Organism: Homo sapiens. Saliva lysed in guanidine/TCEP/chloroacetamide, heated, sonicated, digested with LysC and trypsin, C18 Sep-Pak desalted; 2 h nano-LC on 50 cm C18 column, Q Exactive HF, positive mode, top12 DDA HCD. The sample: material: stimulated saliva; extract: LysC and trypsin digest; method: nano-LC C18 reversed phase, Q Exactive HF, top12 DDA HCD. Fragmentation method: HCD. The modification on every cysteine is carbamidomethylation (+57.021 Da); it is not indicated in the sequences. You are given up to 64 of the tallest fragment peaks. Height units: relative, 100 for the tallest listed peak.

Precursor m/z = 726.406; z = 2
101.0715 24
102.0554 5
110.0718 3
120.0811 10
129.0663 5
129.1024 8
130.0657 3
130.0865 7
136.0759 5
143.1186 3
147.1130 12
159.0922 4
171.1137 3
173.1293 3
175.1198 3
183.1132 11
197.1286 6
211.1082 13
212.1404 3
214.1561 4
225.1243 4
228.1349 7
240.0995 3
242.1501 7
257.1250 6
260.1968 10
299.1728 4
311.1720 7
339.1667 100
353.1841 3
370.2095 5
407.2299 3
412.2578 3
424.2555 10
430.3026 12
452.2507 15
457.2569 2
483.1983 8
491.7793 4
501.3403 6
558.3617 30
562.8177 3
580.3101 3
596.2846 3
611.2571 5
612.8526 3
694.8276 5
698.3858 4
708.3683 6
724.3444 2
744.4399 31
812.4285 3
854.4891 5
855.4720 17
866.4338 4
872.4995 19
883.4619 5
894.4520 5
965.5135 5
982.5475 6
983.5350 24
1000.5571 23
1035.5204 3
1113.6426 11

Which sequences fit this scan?
(-17.03)-QVQLQQWGAGLLK, 0.99

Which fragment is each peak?
101.0715 = imm Q, 129.0663 = internal GA, 129.1024 = y1-H2O, 130.0865 = y1-NH3, 143.1186 = internal GL-CO, 147.1130 = y1, 159.0922 = imm W, 171.1137 = internal GL, 183.1132 = a2, 211.1082 = b2, 214.1561 = internal QL-CO, 228.1349 = internal VQ, 242.1501 = internal QL, 257.1250 = internal QQ, 260.1968 = y2, 299.1728 = internal GAGL, 311.1720 = a3, 339.1667 = b3, 370.2095 = internal QLQ, 424.2555 = a4, 430.3026 = y4, 452.2507 = b4, 501.3403 = y5, 558.3617 = y6, 580.3101 = b5, 708.3683 = b6, 744.4399 = y7, 855.4720 = y8-NH3, 872.4995 = y8, 894.4520 = b7, 983.5350 = y9-NH3, 1000.5571 = y9, 1113.6426 = y10

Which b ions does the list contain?
b2, b3, b4, b5, b6 and b7.

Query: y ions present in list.
y1, y2, y4, y5, y6, y7, y8, y9 and y10.